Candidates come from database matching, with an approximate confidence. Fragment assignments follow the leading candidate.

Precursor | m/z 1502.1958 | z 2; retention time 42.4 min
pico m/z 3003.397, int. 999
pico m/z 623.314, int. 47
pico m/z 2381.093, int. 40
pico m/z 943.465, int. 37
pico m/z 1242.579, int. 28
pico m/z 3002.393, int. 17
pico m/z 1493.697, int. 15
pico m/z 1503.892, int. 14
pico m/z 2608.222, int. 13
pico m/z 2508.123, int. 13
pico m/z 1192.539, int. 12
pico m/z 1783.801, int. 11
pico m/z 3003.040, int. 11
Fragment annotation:
943.465 → y(10)
1242.579 → y(13) +P[+15.9949]GE
2381.093 → y(25)
2608.222 → y(28) +VGA
623.314 → b(8)
1493.697 → p-NH3²⁺
3003.397 → p
Best hit: GPP[+15.9949]GAVGAP[+15.9949]GPQGFQGPAGEP[+15.9949]GEP[+15.9949]GQTGPAGSR [0.30]
Observed mass: 3002.377 Da

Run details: Species of origin: Rattus norvegicus. The digest was prepared with trypsin. Spectrometer: impact II.